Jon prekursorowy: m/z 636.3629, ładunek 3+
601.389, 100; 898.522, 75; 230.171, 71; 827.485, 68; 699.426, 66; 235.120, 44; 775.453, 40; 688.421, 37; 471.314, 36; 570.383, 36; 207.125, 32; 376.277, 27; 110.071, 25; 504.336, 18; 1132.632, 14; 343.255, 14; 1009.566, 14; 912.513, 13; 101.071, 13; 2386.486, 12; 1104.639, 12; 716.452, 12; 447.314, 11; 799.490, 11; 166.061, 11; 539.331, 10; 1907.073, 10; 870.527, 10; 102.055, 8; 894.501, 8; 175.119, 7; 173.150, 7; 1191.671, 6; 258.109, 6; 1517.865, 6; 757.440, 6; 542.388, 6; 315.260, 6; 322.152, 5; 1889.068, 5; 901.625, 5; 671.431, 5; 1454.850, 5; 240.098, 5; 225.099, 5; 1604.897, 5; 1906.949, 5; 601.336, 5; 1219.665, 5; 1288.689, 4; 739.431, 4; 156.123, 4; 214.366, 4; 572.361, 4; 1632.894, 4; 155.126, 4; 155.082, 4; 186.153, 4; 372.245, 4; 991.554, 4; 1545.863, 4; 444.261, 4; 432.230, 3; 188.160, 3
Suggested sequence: [TMT6plex]-LQVEQAPHSSPGAK[TMT6plex]
Match confidence: 0.99
Molecular formula: C78[13C]8H141N21[15N]2O25; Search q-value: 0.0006; From protein: Guanosine-3',5'-bis(diphosphate) 3'-pyrophosphohydrolase MESH1 (HDDC3, Q8N4P3); Protein positions: 103-116; Protein's organism: Homo sapiens; Order not fixed by the main ion series: none
Identified fragments: 101.071 Q immonium, 102.055 E immonium, 110.071 H immonium, 155.082 internal PG, 207.125 internal PH-CO, 225.099 internal HS, 230.171 tag ion, 235.120 internal PH, 240.098 internal EQ-H2O, 258.109 internal EQ, 315.260 a1, 322.152 internal PHS, 343.255 b1, 376.277 y1, 447.314 y2, 471.314 b2, 504.336 y3, 542.388 a3, 570.383 b3, 601.336 b9-H2O²⁺, 601.389 y4, 671.431 a4, 688.421 y5, 699.426 b4, 757.440 y6-H2O, 775.453 y6, 799.490 a5, 827.485 b5, 870.527 a6, 894.501 y7-H2O, 898.522 b6, 912.513 y7, 991.554 y8-H2O, 1009.566 y8, 1104.639 a8, 1132.632 b8, 1191.671 a9, 1219.665 b9, 1288.689 b10-H2O, 1907.073 parent

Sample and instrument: This one is from Homo sapiens. Experimental condition: strain: iPSC line with NKX2-1 GFP and SFTPC tdTomato reporters; material: iPSC-derived alveolar epithelial type 2 cells; genotype: doxycycline-inducible KRAS G12D in AAVS1; extract: whole proteome; tmt mix: doxycycline vs vehicle. Proteins were digested with trypsin. The mass spectrometer used for acquisition was Q Exactive HF-X. Fragments with a clear isotope pattern were recalculated as singly charged ions.